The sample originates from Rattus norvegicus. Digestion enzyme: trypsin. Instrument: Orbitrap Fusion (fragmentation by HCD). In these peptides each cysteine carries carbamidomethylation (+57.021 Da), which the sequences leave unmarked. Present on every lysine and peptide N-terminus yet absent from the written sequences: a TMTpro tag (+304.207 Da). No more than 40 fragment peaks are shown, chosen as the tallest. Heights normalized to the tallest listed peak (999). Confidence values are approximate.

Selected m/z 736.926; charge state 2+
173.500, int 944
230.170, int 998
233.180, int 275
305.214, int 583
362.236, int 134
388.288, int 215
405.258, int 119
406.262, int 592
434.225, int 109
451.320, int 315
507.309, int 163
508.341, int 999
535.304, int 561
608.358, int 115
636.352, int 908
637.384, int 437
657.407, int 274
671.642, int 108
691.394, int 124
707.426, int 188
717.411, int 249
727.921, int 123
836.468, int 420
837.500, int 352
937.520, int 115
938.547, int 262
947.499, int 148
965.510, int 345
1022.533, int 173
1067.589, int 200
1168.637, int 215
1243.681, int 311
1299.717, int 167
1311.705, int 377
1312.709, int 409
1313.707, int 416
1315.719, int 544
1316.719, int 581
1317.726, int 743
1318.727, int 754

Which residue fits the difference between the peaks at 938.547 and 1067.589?
The spacing comes out at 129.042. That corresponds to glutamate (E), residue mass 129.043.

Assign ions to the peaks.
451.32 y1
508.34 y2
637.38 y3
837.50 y5
938.55 y6
1067.59 y7
406.26 b1
535.30 b2
636.35 b3
836.47 b5
965.51 b6
1022.53 b7
717.41 b4-H2O
947.50 b6-H2O
507.31 a2
608.36 a3
937.52 a6
727.92 prec-H2O++
305.21 intact tag

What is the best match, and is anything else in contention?
- TETVTEGK, probability 0.99

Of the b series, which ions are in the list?
b1, b2, b3, b5, b6 and b7.

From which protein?
G protein-regulated inducer of neurite outgrowth 1 (Gprin1, A0A8I6AJM0), residues 438 to 445.

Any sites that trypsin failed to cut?
Count: 0.

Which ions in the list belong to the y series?
y1, y2, y3, y5, y6 and y7.